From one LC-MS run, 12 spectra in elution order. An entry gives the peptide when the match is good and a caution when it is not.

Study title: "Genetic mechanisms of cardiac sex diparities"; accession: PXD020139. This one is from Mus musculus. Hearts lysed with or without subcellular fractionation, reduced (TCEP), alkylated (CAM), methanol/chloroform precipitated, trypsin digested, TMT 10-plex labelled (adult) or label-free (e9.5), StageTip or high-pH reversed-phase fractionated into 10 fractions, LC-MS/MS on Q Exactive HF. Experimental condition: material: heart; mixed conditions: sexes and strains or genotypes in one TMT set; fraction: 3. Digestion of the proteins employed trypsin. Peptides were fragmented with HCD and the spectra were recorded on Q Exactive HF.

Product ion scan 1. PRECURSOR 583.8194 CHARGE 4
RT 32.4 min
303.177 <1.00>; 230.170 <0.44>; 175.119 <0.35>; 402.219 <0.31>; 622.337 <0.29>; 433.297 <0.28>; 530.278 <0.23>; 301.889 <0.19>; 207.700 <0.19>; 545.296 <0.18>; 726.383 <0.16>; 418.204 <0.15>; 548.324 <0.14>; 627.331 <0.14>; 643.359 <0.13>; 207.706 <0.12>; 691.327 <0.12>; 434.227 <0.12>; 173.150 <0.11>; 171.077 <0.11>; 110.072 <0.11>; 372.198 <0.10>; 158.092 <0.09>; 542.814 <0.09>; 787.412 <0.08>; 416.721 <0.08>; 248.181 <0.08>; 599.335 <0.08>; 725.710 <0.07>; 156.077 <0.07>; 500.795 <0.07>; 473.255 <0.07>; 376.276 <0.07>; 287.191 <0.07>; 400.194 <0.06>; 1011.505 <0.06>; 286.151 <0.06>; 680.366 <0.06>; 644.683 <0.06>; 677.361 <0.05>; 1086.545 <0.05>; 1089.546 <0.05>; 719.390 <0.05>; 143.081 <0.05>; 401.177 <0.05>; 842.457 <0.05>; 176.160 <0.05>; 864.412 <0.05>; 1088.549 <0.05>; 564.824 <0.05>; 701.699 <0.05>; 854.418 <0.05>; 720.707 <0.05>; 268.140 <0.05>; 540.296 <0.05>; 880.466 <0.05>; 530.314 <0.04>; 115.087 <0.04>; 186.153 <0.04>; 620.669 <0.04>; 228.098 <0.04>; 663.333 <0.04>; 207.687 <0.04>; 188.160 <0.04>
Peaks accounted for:
ion	m/z
y1+	175.119
y3+	303.177
y4+	418.204
y9++	545.296
y15+++	620.669
b1+	287.191
b2+	402.219
b3+	473.255
b4+	530.278
b6++	500.795
b8++	564.824
b9++	622.337
b15+++	677.361
y1-NH3+	158.092
y3-NH3+	286.151
y4-H2O+	400.194
y4-NH3+	401.177
internal GP[Oxidation]-CO	143.081
internal GP[Oxidation]	171.077
internal GK[TMT6plex]D	530.314
internal P[Oxidation]GK[TMT6plex]D	643.359
cleaved tag	230.170
Best candidate: [TMT6plex]-GDAGP[Oxidation]K[TMT6plex]GADGSP[Oxidation]GK[TMT6plex]DGAR, moderate, 75%
Neutral mass: 2331.248 Da

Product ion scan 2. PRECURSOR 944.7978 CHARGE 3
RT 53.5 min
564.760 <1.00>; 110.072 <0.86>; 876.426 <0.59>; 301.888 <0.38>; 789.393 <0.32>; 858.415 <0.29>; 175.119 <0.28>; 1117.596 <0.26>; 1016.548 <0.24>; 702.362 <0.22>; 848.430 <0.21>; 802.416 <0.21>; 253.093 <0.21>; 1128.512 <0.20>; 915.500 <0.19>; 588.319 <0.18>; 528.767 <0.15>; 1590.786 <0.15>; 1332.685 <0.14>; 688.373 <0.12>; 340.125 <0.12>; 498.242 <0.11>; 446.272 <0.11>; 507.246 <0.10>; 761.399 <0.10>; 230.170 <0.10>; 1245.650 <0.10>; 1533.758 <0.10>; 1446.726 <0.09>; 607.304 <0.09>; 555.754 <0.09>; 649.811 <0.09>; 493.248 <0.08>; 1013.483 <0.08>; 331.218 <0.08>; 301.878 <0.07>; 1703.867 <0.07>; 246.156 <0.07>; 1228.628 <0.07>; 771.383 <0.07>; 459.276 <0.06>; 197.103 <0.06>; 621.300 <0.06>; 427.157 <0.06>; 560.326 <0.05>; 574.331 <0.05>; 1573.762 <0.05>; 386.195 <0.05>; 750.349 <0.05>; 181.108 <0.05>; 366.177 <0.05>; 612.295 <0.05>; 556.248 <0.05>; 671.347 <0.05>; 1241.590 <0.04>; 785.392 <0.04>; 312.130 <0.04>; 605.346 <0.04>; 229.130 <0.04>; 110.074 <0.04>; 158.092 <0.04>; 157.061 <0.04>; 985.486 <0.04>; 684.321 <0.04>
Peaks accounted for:
ion	m/z
y1+	175.119
y2+	246.156
y4+	446.272
y5+	574.331
y6+	688.373
y7+	802.416
y8+	915.500
y9+	1016.548
y10+	1117.596
y11+	1245.650
y12+	1332.685
y13+	1446.726
y14+	1533.758
y15+	1590.786
y16+	1703.867
b1+	331.218
b2+	459.276
b3+	588.319
b4+	702.362
b5+	789.393
b6+	876.426
b7+	1013.483
b7++	507.246
b8+	1128.512
b8++	564.760
b9+	1241.590
b9++	621.300
b10++	649.811
b12++	750.349
y1-NH3+	158.092
y2-NH3+	229.130
y6-NH3+	671.347
y7-NH3+	785.392
y11-NH3+	1228.628
y15-NH3+	1573.762
b5-H2O+	771.383
b6-H2O+	858.415
b7-H2O++	498.242
b8-H2O++	555.754
b8-NH3++	556.248
b9-H2O++	612.295
b11-H2O++	684.321
a3+	560.326
a5+	761.399
a6+	848.430
a7+	985.486
internal HD	253.093
internal SSH	312.130
internal SHD	340.125
internal HDL	366.177
internal SSHD	427.157
imm(H)	110.072
cleaved tag	230.170
Best candidate: [TMT6plex]-TQENSSHDLGSNSQTTLNNQSIAR via the M+1 peak, very strong, 99%
Modifications: a TMT 6/10/11-plex tag on the N-terminus | Molecular formula: C110[13C]4H188N37[15N]O46 | Matched intensity: 88% | Protein's organism: Mus musculus | Neutral mass: 2831.372 Da (M+1 peak) | Residues whose order the peaks leave open: S21-I22

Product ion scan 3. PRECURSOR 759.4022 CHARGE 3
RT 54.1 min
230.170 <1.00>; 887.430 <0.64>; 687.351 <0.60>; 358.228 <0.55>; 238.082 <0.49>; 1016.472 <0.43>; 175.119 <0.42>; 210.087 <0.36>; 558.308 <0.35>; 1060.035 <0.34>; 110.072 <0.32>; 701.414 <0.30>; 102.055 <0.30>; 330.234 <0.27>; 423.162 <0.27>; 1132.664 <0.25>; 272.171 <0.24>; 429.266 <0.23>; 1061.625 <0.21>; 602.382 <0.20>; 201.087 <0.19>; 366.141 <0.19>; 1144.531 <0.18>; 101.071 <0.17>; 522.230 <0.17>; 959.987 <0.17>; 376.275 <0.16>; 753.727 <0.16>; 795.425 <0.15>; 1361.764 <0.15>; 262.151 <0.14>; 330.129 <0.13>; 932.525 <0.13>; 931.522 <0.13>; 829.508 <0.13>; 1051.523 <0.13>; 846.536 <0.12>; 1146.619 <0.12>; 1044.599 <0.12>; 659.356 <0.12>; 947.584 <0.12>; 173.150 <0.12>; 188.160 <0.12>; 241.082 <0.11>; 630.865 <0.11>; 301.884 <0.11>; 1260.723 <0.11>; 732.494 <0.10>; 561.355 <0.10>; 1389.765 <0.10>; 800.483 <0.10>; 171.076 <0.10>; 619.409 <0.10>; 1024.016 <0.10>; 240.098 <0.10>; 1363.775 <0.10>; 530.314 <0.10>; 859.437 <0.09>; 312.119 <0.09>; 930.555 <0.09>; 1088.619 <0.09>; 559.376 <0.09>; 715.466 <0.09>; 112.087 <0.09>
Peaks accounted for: -
Best candidate: unidentified
Neutral mass: 2275.185 Da

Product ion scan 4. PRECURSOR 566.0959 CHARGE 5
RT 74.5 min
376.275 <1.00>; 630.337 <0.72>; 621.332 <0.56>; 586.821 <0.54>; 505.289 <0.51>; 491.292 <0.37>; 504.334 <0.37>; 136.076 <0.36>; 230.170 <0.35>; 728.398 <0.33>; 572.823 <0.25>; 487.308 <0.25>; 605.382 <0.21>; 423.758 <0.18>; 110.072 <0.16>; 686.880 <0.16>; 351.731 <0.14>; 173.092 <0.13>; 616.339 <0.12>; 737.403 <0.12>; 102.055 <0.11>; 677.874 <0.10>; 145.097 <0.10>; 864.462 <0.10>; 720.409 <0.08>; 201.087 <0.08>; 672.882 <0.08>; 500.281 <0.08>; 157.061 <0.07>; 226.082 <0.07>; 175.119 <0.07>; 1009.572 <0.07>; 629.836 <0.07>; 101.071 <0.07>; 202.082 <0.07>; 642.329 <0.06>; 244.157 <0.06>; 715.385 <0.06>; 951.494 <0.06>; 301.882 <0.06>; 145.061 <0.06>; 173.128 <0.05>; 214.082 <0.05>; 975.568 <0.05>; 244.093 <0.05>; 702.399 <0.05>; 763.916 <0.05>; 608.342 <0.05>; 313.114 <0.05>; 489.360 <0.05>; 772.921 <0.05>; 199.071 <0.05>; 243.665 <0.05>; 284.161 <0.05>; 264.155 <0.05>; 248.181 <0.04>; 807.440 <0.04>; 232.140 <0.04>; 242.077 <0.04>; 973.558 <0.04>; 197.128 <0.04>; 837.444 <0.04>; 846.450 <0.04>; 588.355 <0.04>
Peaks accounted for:
ion	m/z
y1+	376.275
y2+	504.334
y3+	605.382
y4+	720.409
y5+	807.440
y6+	864.462
y7+	951.494
b2++	351.731
b4++	423.758
b5+	1009.572
b5++	505.289
b6++	586.821
b7++	630.337
b8++	686.880
b9++	737.403
b10++	772.921
b11++	837.444
y2-NH3+	487.308
y2-NH3++	244.157
y3-NH3+	588.355
y4-H2O+	702.399
y6-H2O+	846.450
b7-H2O++	621.332
b8-H2O++	677.874
b9-H2O++	728.398
b10-H2O++	763.916
internal SG	145.061
internal TA-CO	145.097
internal TA	173.092
internal AE	201.087
internal NS	202.082
internal EN-H2O	226.082
internal EN	244.093
imm(Q)	101.071
imm(E)	102.055
imm(Y)	136.076
cleaved tag	230.170
Best candidate: [TMT6plex]-K[TMT6plex]DSGYYSLTAENSSGSDTQK[TMT6plex] via the M+1 peak, very strong, 99%
Modifications: a TMT 6/10/11-plex tag on the N-terminus, a TMT 6/10/11-plex tag on K1 and a TMT 6/10/11-plex tag on K20 | Molecular formula: C112[13C]12H196N27[15N]3O44 | Matched intensity: 77% | Protein's organism: Mus musculus | Neutral mass: 2825.443 Da (M+1 peak) | Residues whose order the peaks leave open: K1-D2, S3-G4, N12-S13

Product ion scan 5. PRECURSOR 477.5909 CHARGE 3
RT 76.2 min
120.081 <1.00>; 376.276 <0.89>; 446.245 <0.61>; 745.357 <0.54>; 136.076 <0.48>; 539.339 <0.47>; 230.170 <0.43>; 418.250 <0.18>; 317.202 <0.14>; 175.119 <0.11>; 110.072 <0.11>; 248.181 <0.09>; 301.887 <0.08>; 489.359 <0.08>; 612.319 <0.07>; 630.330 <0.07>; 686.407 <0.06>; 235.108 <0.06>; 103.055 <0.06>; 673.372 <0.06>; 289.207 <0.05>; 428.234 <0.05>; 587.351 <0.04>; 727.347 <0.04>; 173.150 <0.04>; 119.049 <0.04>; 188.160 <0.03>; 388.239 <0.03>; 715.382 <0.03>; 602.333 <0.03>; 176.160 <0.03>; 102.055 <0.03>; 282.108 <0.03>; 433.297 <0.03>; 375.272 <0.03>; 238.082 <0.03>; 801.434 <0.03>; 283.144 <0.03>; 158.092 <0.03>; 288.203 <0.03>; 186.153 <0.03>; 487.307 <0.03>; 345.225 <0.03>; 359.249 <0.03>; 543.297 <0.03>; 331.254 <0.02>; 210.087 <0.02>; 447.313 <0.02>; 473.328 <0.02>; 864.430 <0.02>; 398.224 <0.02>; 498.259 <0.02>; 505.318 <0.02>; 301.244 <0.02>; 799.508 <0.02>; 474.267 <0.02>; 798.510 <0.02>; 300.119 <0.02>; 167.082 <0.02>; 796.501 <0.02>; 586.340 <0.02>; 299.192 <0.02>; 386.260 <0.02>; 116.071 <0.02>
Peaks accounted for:
ion	m/z
y1+	376.276
y2+	539.339
y3+	686.407
y4+	801.434
b1+	317.202
b2+	446.245
b3+	543.297
b4+	630.330
b5+	745.357
y1-NH3+	359.249
b2-H2O+	428.234
b4-H2O+	612.319
b5-H2O+	727.347
a1+	289.207
a2+	418.250
a4+	602.333
internal PSD-H2O	282.108
internal PSD	300.119
imm(E)	102.055
imm(F)	120.081
imm(Y)	136.076
cleaved tag	230.170
Best candidate: [TMT6plex]-SEPSDFYK[TMT6plex], very strong, 99%
Modifications: a TMT 6/10/11-plex tag on the N-terminus and a TMT 6/10/11-plex tag on K8 | Molecular formula: C60[13C]8H101N11[15N]2O20 | Matched intensity: 78% | Protein's organism: Mus musculus | Neutral mass: 1429.751 Da | Residues whose order the peaks leave open: none

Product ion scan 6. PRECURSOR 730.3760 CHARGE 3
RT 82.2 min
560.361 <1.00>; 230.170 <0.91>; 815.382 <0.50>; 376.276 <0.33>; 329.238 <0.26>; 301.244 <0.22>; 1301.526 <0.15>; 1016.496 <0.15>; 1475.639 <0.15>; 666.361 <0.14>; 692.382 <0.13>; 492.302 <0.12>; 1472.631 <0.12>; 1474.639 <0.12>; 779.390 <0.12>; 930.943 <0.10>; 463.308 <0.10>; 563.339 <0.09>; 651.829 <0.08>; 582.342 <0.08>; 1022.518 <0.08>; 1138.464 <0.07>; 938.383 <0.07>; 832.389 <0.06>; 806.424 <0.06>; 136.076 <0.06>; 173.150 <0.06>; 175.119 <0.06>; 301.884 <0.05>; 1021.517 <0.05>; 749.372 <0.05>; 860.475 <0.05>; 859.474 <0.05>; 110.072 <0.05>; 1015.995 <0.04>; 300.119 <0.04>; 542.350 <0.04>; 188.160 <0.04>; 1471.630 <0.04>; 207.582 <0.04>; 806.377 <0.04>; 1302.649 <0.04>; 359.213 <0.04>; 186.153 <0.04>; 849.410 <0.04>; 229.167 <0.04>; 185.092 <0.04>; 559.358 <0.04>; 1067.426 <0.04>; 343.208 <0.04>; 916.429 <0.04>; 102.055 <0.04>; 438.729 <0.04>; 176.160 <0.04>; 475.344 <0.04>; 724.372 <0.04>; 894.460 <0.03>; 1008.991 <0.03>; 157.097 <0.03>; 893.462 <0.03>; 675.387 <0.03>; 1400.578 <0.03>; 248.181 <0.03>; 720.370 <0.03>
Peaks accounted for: -
Best candidate: no reliable match
Neutral mass: 2188.106 Da

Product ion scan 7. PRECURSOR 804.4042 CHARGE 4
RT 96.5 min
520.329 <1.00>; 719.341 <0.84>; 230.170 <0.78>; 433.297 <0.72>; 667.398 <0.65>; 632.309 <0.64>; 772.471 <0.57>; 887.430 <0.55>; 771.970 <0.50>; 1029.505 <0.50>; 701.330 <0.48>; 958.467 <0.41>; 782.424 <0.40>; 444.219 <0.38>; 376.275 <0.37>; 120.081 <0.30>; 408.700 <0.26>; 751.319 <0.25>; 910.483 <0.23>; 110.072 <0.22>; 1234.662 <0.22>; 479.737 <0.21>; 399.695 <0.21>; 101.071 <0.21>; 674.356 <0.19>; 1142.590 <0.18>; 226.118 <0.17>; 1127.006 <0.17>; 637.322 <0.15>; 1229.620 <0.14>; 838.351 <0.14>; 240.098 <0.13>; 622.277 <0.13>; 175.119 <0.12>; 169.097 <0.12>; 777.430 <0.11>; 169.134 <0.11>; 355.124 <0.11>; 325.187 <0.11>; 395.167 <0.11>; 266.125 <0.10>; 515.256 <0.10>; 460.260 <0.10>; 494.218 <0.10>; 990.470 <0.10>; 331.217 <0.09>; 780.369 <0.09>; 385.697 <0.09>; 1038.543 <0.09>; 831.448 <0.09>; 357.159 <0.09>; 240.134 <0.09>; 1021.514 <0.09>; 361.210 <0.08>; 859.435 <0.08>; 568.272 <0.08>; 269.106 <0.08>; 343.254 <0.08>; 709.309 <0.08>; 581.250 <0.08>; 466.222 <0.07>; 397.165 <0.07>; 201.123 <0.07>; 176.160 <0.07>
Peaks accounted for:
ion	m/z
y1+	376.275
y2+	433.297
y3+	520.329
y4+	667.398
y5+	782.424
y6+	910.483
y7+	1038.543
y9+	1234.662
b1+	331.217
b2+	460.260
b4+	632.309
b5+	719.341
b7+	887.430
b8+	958.467
b9+	1029.505
b10+	1142.590
b11+	1229.620
b17++	990.470
y7-NH3+	1021.514
b5-H2O+	701.330
a7+	859.435
internal PA	169.097
internal LS	201.123
internal PQ	226.118
internal PAA	240.134
internal HQ	266.125
internal MH	269.106
internal PVQ	325.187
internal PQM	357.159
internal HQE	395.167
internal QMH	397.165
internal PQMH	494.218
internal PVQQD	568.272
internal PQMHQ	622.277
internal PQMHQE	751.319
imm(Q)	101.071
imm(H)	110.072
imm(F)	120.081
cleaved tag	230.170
Best candidate: [TMT6plex]-TEGDSPAAALSPQMHQEPVQQDFSGK[TMT6plex] via the M+1 peak, very strong, 99%
Modifications: a TMT 6/10/11-plex tag on the N-terminus and a TMT 6/10/11-plex tag on K26 | Molecular formula: C132[13C]8H219N35[15N]2O47S | Matched intensity: 72% | Protein's organism: Mus musculus | Neutral mass: 3213.588 Da (M+1 peak) | Residues whose order the peaks leave open: G3-D4, P6-A7, P12-E17, P18-V19

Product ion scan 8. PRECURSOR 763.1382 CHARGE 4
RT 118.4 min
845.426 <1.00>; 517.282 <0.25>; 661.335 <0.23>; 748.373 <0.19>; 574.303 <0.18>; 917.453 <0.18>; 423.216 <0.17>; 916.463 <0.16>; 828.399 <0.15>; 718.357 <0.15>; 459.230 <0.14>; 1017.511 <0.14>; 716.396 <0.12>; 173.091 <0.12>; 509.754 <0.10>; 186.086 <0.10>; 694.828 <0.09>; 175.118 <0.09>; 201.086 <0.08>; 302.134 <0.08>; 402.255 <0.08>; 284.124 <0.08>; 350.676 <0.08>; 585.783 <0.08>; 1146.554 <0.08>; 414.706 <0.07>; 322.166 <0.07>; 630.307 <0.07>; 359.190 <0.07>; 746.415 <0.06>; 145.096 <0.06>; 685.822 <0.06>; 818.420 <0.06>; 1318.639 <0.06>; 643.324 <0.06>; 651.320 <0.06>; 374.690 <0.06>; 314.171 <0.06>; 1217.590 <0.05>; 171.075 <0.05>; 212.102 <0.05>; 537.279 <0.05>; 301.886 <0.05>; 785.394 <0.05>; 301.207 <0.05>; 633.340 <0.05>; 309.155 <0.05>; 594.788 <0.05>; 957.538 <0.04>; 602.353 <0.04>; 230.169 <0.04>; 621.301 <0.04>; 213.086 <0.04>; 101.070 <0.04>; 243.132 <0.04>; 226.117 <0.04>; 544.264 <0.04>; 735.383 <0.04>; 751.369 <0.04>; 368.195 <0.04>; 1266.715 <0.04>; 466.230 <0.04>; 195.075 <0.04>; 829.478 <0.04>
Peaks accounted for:
ion	m/z
y1+	175.118
y4+	537.279
y5+	651.320
y6+	748.373
y6++	374.690
y7+	845.426
y7++	423.216
y8+	916.463
y9+	1017.511
y10+	1146.554
y11+	1217.590
y12+	1318.639
b1+	301.207
b2+	402.255
b3+	517.282
b4+	574.303
b5+	661.335
b6+	718.357
b8+	917.453
y7-NH3++	414.706
b5-H2O+	643.324
b7-H2O+	828.399
a5+	633.340
internal AT-CO	145.096
internal AT	173.091
internal GQ	186.086
internal AE	201.086
internal PN	212.102
internal EL	243.132
internal TAE-H2O	284.124
internal TAE	302.134
internal PPN	309.155
internal AEL	314.171
imm(Q)	101.070
cleaved tag	230.169
Best candidate: [TMT6plex]-ATN[Deamidated]GSGQATSTAELLVTAETAPPNFSQR, very strong, 98%
Modifications: a TMT 6/10/11-plex tag on the N-terminus and deamidation on N3 | Molecular formula: C126[13C]4H210N35[15N]O48 | Matched intensity: 72% | Protein's organism: Mus musculus | Neutral mass: 3048.524 Da | Residues whose order the peaks leave open: Q7-A8, T9-V16, F25-Q27

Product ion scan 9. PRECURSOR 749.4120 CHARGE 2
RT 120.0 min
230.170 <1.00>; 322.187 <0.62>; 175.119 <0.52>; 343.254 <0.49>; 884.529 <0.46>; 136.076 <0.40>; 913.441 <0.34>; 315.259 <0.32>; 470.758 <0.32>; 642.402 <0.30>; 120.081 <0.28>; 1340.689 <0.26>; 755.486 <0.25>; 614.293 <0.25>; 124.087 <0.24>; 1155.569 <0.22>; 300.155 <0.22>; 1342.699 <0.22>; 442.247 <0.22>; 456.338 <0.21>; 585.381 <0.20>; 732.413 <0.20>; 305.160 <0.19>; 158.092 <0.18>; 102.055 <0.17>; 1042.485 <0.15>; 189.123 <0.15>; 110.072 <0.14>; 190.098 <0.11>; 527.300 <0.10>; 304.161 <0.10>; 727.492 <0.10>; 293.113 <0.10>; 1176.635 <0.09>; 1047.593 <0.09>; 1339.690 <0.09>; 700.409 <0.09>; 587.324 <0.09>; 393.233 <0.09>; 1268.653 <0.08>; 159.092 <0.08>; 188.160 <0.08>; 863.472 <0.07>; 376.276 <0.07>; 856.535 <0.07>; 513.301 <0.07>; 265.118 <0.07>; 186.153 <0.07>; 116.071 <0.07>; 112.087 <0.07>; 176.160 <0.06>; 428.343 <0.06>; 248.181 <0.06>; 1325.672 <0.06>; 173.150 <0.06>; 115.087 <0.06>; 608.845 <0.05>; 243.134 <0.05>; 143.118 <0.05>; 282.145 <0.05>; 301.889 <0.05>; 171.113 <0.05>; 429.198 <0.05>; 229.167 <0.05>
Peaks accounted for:
ion	m/z
y1+	175.119
y2+	322.187
y4+	614.293
y7+	913.441
y8+	1042.485
y9+	1155.569
b1+	343.254
b2+	456.338
b3+	585.381
b4+	642.402
b5+	755.486
b6+	884.529
b7+	1047.593
b8+	1176.635
y1-NH3+	158.092
y2-NH3+	305.160
a1+	315.259
a2+	428.343
a5+	727.492
a6+	856.535
internal GL-CO	143.118
internal GL	171.113
internal IE	243.134
internal EY-CO	265.118
internal IEG-H2O	282.145
internal EY	293.113
internal IEG	300.155
internal EGLE	429.198
imm(E)	102.055
imm(R-NH3)	112.087
imm(F)	120.081
imm(Y)	136.076
cleaved tag	230.170
Best candidate: [TMT6plex]-LIEGLEYEFR, very strong, 99%
Modifications: a TMT 6/10/11-plex tag on the N-terminus | Molecular formula: C67[13C]4H109N14[15N]O20 | Matched intensity: 69% | Protein's organism: Mus musculus | Neutral mass: 1496.809 Da | Residues whose order the peaks leave open: none

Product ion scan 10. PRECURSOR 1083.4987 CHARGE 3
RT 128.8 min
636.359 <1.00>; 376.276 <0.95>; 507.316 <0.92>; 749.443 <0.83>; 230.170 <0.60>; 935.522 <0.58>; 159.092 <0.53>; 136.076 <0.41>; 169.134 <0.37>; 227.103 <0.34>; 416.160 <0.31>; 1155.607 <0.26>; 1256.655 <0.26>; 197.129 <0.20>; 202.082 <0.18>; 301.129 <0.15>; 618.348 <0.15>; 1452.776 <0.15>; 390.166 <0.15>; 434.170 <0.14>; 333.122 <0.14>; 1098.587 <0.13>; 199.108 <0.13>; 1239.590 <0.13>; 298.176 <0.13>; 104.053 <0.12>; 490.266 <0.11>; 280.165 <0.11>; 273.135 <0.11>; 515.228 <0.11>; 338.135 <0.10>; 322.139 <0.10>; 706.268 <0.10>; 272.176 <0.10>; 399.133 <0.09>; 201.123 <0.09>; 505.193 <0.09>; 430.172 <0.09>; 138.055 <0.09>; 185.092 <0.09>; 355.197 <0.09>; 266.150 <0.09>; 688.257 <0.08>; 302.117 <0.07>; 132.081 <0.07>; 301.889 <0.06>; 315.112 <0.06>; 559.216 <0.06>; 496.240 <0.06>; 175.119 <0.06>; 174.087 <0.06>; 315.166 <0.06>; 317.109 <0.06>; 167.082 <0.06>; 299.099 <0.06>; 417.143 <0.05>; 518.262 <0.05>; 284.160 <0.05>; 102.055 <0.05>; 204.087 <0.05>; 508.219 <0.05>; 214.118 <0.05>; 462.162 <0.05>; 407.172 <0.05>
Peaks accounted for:
ion	m/z
y1+	376.276
y2+	507.316
y3+	636.359
y4+	749.443
y5+	935.522
y6+	1098.587
y7+	1155.607
y8+	1256.655
y10+	1452.776
b2+	202.082
b3+	333.122
b4+	434.170
y3-H2O+	618.348
b3-H2O+	315.112
b4-H2O+	416.160
b4-NH3+	417.143
b5-H2O+	515.228
a2+	174.087
internal SP-H2O	167.082
internal PV-CO	169.134
internal SP	185.092
internal PV	197.129
internal EP-CO	199.108
internal TV	201.123
internal VN	214.118
internal EP	227.103
internal SPV-H2O	266.150
internal NW-CO	273.135
internal PVT-H2O	280.165
internal SPV	284.160
internal PVT	298.176
internal NW	301.129
internal TVN	315.166
internal DGGS	317.109
internal TGY	322.139
internal PVTG	355.197
internal PEY	390.166
internal GYW	407.172
internal NWE	430.172
internal PEYD	505.193
internal TGYW	508.219
internal PVTGY	518.262
internal NWEE	559.216
imm(E)	102.055
imm(M)	104.053
imm(Y)	136.076
imm(W)	159.092
cleaved tag	230.170
Best candidate: NSMTVNWEEPEYDGGSPVTGYWLEMK[TMT6plex], strong, 90%
Modifications: a TMT 6/10/11-plex tag on K26 | Molecular formula: C142[13C]4H211N32[15N]O47S2 | Matched intensity: 89% | Protein's organism: Mus musculus | Neutral mass: 3247.474 Da | Residues whose order the peaks leave open: N1-S2, V5-S16, P17-V18

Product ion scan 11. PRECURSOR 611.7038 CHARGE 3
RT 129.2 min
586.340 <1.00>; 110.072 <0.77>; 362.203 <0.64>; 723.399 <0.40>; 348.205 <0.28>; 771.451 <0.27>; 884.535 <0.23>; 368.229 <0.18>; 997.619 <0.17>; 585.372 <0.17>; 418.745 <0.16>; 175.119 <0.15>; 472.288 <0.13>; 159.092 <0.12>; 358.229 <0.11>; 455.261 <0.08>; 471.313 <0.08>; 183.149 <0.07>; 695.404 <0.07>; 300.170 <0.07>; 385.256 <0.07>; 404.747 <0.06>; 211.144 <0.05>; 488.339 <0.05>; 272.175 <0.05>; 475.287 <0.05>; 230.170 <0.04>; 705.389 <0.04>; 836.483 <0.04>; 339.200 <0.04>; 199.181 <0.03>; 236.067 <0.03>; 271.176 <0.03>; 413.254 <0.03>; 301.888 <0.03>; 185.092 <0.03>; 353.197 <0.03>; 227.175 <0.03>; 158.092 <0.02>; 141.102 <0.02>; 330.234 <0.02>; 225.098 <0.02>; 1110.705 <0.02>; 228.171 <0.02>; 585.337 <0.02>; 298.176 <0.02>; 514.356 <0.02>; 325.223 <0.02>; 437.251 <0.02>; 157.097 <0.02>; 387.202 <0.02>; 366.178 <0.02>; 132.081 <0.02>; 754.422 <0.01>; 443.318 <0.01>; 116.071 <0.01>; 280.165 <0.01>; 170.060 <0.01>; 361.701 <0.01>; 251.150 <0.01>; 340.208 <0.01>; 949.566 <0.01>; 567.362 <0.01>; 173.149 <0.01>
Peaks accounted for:
ion	m/z
y1+	175.119
y3+	385.256
y4+	472.288
y5+	585.372
y6+	771.451
y7+	884.535
y8+	997.619
y9+	1110.705
b1+	358.229
b2+	471.313
b3+	586.340
b4+	723.399
b4++	362.203
b5+	836.483
b5++	418.745
b6+	949.566
b6++	475.287
y1-NH3+	158.092
y2-NH3+	271.176
y3-NH3+	368.229
y4-NH3+	455.261
y5-H2O+	567.362
y6-NH3+	754.422
b4-H2O+	705.389
b4-H2O++	353.197
a1+	330.234
a2+	443.318
a4+	695.404
internal SP-CO	157.097
internal PI-CO	183.149
internal SP	185.092
internal LL-CO	199.181
internal PI	211.144
internal LL	227.175
internal HL	251.150
internal LW-CO	272.175
internal LSP-H2O	280.165
internal LSP	298.176
internal LW	300.170
internal LDH	366.178
internal WLS	387.202
internal LLW	413.254
imm(H)	110.072
imm(W)	159.092
cleaved tag	230.170
Best candidate: [TMT6plex]-QLDHLLLWLSPIR, very strong, 99%
Modifications: a TMT 6/10/11-plex tag on the N-terminus | Molecular formula: C84[13C]4H142N21[15N]O20 | Matched intensity: 89% | Protein's organism: Mus musculus | Neutral mass: 1832.090 Da | Residues whose order the peaks leave open: P11-I12

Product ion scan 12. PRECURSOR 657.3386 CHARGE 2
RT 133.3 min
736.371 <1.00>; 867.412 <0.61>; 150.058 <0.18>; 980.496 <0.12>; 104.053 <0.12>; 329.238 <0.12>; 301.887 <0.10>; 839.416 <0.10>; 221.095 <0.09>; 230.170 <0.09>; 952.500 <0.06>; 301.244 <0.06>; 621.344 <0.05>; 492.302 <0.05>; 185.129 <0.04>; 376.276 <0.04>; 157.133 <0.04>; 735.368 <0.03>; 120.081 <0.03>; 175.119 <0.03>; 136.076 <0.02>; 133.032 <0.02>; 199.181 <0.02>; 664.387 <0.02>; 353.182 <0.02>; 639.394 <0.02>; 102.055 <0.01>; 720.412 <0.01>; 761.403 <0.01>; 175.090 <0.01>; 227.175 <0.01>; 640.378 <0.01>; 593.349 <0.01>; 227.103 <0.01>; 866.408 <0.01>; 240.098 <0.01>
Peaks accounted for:
ion	m/z
y1+	150.058
y2+	221.095
b1+	329.238
b2+	492.302
b3+	621.344
b4+	736.371
b5+	867.412
b6+	980.496
a1+	301.244
a3+	593.349
a5+	839.416
a6+	952.500
internal LA-CO	157.133
internal LA	185.129
internal IL-CO	199.181
internal IL	227.175
imm(E)	102.055
imm(M)	104.053
imm(Y)	136.076
cleaved tag	230.170
Best candidate: [TMT6plex]-VYEDMILAM, very strong, 99%
Modifications: a TMT 6/10/11-plex tag on the N-terminus | Molecular formula: C56[13C]4H97N10[15N]O17S2 | Matched intensity: 88% | Protein's organism: Mus musculus | Neutral mass: 1312.663 Da | Residues whose order the peaks leave open: none